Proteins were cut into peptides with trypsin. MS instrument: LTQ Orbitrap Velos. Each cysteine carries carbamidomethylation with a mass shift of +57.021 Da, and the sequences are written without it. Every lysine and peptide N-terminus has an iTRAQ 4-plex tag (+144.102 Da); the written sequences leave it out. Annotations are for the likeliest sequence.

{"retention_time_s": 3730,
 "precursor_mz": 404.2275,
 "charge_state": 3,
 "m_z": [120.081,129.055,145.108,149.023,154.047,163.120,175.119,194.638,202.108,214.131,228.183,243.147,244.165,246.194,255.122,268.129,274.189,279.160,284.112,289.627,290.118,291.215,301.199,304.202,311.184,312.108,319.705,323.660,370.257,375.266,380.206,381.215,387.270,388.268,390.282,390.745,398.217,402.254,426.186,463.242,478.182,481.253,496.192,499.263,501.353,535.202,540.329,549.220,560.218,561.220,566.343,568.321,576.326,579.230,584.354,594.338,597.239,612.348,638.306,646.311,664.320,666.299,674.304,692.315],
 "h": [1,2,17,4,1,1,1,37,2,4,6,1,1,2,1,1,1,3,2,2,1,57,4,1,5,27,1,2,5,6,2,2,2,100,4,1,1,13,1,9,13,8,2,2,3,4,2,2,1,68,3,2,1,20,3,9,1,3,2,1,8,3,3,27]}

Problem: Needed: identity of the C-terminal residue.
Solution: Residue: lysine (K).

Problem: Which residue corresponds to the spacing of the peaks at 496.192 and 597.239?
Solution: The interval measures 101.047 and matches threonine (T), residue mass 101.048.

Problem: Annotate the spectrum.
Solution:
intact tag: 145.108
y2 2+: 194.638
y1-NH3: 274.189
a1: 284.112
y1: 291.215
b2-H3PO4: 311.184
b1: 312.108
y2-H2O: 370.257
y2: 388.268
b3-H2O: 478.182
b3: 496.192
b4-H3PO4: 499.263
y3: 501.353
b4-H2O: 579.230
b4: 597.239
b5-H3PO4: 612.348
b5-H2O: 692.315

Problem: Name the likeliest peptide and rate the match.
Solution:
1) S(+79.97)PSTLLPK (very high)

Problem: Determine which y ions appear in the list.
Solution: y1, y2 and y3.